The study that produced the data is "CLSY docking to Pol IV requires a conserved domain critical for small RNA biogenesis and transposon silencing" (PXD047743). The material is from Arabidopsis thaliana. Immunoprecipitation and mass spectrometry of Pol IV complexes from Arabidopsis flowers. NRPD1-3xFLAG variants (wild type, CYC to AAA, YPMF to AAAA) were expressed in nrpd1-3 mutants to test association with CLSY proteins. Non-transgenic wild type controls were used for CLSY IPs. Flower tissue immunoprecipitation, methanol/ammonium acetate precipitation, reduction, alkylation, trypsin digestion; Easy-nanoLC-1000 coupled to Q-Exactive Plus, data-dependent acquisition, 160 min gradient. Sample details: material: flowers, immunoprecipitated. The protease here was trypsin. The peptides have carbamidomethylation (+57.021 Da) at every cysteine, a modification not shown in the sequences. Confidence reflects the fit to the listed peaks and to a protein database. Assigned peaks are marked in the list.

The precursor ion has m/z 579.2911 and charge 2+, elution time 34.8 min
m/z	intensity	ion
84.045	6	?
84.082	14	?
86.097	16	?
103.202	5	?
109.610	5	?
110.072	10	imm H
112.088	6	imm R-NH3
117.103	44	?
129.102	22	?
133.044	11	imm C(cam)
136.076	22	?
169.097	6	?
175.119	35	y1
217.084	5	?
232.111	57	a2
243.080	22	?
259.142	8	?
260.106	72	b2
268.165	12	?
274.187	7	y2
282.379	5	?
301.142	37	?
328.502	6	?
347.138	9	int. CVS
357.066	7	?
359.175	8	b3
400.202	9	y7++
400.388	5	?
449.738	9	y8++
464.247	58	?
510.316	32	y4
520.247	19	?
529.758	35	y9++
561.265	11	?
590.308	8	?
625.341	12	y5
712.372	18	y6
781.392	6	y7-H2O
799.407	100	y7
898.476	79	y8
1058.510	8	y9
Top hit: VCVSSDHVVR (prob. 0.99)
Mods: only the fixed ones | Calculated mass: 1156.5659 Da | Precursor mass error: +1.5 ppm | Share of listed intensity explained: 60% | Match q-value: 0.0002 | Measured neutral mass: 1156.568 Da | Order not fixed by the main ion series: H7-V8